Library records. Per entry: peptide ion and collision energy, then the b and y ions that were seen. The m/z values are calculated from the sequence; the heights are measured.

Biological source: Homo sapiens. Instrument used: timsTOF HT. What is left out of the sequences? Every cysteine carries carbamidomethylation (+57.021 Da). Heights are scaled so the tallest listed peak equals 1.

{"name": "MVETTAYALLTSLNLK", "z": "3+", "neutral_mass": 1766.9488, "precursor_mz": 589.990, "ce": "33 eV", "peak_list": [[562.254, 1.00, "b5+"], [374.240, 0.86, "y3+"], [675.404, 0.65, "y6+"], [633.291, 0.60, "b6+"], [788.488, 0.50, "y7+"]]}

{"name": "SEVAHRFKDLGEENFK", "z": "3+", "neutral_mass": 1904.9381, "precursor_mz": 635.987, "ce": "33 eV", "peak_list": [[795.905, 1.00, "y13++"], [691.857, 0.67, "y11++"], [408.224, 0.62, "y3+"], [540.272, 0.59, "y9++"], [535.773, 0.55, "b9++"], [760.386, 0.52, "y12++"], [592.315, 0.43, "b10++"], [478.259, 0.42, "b8++"], [680.347, 0.40, "b6+"], [217.082, 0.37, "b2+"], [537.267, 0.36, "y4+"], [749.868, 0.34, "b13++"], [316.150, 0.33, "b3+"], [294.181, 0.27, "y2+"], [1382.706, 0.27, "y11+"], [524.246, 0.27, "b5+"], [685.347, 0.24, "b12++"], [845.439, 0.24, "y14++"], [387.187, 0.22, "b4+"], [827.416, 0.21, "b7+"], [951.442, 0.20, "y8+"], [723.331, 0.19, "y6+"], [836.415, 0.18, "y7+"]]}

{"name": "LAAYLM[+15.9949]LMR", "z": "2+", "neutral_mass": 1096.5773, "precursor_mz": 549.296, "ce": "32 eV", "peak_list": [[566.279, 1.00, "y4+"], [679.363, 0.89, "y5+"], [984.501, 0.60, "y8+"], [913.463, 0.50, "y7+"], [306.159, 0.33, "y2+"], [679.348, 0.32, "b6+"], [419.243, 0.27, "y3+"], [419.229, 0.24, "b4+"], [256.166, 0.23, "b3+"], [842.426, 0.22, "y6+"], [532.313, 0.15, "b5+"]]}

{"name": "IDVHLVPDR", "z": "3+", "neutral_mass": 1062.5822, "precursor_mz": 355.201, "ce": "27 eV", "peak_list": [[599.351, 1.00, "y5+"], [368.709, 0.42, "y6++"], [290.146, 0.36, "y2+"], [387.199, 0.35, "y3+"], [486.267, 0.34, "y4+"], [736.410, 0.21, "y6+"], [578.330, 0.16, "b5+"], [465.246, 0.16, "b4+"]]}

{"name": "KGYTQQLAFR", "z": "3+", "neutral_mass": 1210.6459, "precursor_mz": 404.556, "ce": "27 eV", "peak_list": [[322.187, 1.00, "y2+"], [393.224, 1.00, "y3+"], [432.240, 0.83, "y7++"], [349.187, 0.58, "b3+"], [542.283, 0.51, "y9++"], [506.309, 0.49, "y4+"], [578.293, 0.38, "b5+"], [634.367, 0.37, "y5+"], [450.235, 0.34, "b4+"], [706.352, 0.33, "b6+"]]}

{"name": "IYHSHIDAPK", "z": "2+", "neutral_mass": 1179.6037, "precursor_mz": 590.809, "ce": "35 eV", "peak_list": [[680.373, 1.00, "y6+"], [767.405, 0.65, "y7+"], [904.464, 0.45, "y8+"], [866.416, 0.40, "b7+"], [638.305, 0.34, "b5+"], [414.214, 0.31, "b3+"], [244.166, 0.30, "y2+"], [543.314, 0.18, "y5+"], [937.453, 0.17, "b8+"], [430.230, 0.14, "y4+"], [315.203, 0.12, "y3+"], [277.155, 0.10, "b2+"], [751.389, 0.09, "b6+"], [501.246, 0.07, "b4+"], [1067.527, 0.06, "y9+"]]}

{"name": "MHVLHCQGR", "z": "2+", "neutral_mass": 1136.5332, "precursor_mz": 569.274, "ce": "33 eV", "peak_list": [[368.175, 1.00, "b3+"], [869.441, 0.81, "y7+"], [481.259, 0.64, "b4+"], [520.230, 0.58, "y4+"], [657.289, 0.58, "y5+"], [269.107, 0.50, "b2+"], [770.373, 0.37, "y6+"]]}

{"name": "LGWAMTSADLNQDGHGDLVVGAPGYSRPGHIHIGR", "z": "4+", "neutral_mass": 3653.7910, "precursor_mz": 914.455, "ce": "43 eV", "peak_list": [[943.529, 1.00, "y18++"], [357.192, 0.87, "b3+"], [886.987, 0.83, "y17++"], [837.453, 0.72, "y16++"], [428.229, 0.64, "b4+"], [1001.042, 0.54, "y19++"]]}

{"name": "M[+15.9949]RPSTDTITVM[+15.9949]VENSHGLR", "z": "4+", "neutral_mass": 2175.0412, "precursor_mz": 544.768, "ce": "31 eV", "peak_list": [[805.351, 1.00, "b7+"], [1019.483, 0.59, "b9+"], [704.303, 0.54, "b6+"], [403.179, 0.51, "b7++"], [529.756, 0.50, "y9++"], [579.290, 0.47, "y10++"], [629.814, 0.47, "y11++"], [812.401, 0.38, "y7+"], [1157.573, 0.22, "y10+"], [683.358, 0.21, "y6+"]]}

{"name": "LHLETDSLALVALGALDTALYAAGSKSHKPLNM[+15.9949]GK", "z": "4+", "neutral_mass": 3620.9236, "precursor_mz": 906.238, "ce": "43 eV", "peak_list": [[632.351, 1.00, "b12++"], [717.404, 0.83, "b14++"], [547.298, 0.79, "b10++"], [1215.644, 0.68, "y24++"], [688.893, 0.59, "b13++"], [1123.583, 0.53, "y22++"], [490.756, 0.52, "b9++"], [596.832, 0.50, "b11++"], [894.975, 0.50, "y17++"], [1321.720, 0.44, "y26++"], [721.383, 0.40, "y14++"], [945.499, 0.37, "y18++"], [980.505, 0.37, "b9+"], [1095.073, 0.36, "y21++"], [859.456, 0.33, "y16++"], [1192.657, 0.32, "b11+"], [1059.554, 0.31, "y20++"], [709.352, 0.30, "b6+"], [1299.684, 0.29, "y12+"], [465.213, 0.28, "y4+"], [796.384, 0.28, "b7+"], [1003.012, 0.28, "y19++"], [1180.126, 0.27, "y23++"], [675.349, 0.26, "y6+"], [1093.589, 0.26, "b10+"], [1155.630, 0.23, "y10+"], [402.226, 0.20, "y7++"], [909.468, 0.20, "b8+"], [650.346, 0.19, "y12++"]]}

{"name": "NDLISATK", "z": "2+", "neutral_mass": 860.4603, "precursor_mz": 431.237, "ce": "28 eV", "peak_list": [[519.314, 1.00, "y5+"], [406.230, 0.60, "y4+"], [230.077, 0.33, "b2+"], [319.198, 0.31, "y3+"], [343.161, 0.31, "b3+"], [632.398, 0.23, "y6+"], [747.425, 0.15, "y7+"], [248.160, 0.13, "y2+"]]}

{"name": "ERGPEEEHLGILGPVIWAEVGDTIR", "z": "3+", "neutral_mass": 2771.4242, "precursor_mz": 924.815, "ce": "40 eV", "peak_list": [[624.304, 1.00, "b11++"], [569.268, 0.97, "b5+"], [763.422, 0.91, "y14++"], [539.252, 0.86, "b9++"], [567.762, 0.86, "b10++"], [863.960, 0.84, "b16++"], [964.412, 0.83, "b8+"], [678.370, 0.79, "y12++"], [860.447, 0.79, "y8+"], [789.410, 0.72, "y7+"], [992.518, 0.70, "b18++"], [1159.611, 0.66, "y10+"], [286.151, 0.59, "b2+"], [482.710, 0.58, "b8++"], [1106.573, 0.58, "b20++"], [1355.732, 0.53, "y12+"], [660.367, 0.53, "y6+"], [706.880, 0.52, "y13++"], [523.767, 0.50, "y9++"], [807.418, 0.48, "b15++"], [1135.084, 0.45, "b21++"], [1412.753, 0.44, "y13+"], [680.846, 0.43, "b12++"], [709.357, 0.39, "b13++"], [956.999, 0.38, "b17++"], [1360.686, 0.38, "b12+"], [504.278, 0.36, "y4+"], [561.299, 0.33, "y5+"], [1258.679, 0.32, "y11+"], [1046.526, 0.28, "y9+"], [1247.601, 0.22, "b11+"]]}

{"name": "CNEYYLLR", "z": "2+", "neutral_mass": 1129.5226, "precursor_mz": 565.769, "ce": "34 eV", "peak_list": [[564.350, 1.00, "y4+"], [970.499, 0.85, "y7+"], [401.287, 0.81, "y3+"], [727.414, 0.69, "y5+"], [288.203, 0.66, "y2+"], [404.123, 0.26, "b3+"], [275.081, 0.23, "b2+"], [856.456, 0.20, "y6+"]]}

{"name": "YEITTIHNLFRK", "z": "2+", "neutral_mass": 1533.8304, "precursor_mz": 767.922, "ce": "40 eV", "peak_list": [[507.245, 1.00, "b4+"], [1129.648, 0.63, "y9+"], [814.468, 0.61, "y6+"], [293.113, 0.56, "b2+"], [1242.732, 0.43, "y10+"], [1028.600, 0.33, "y8+"], [858.436, 0.27, "b7+"], [927.552, 0.25, "y7+"], [677.409, 0.22, "y5+"], [450.282, 0.18, "y3+"]]}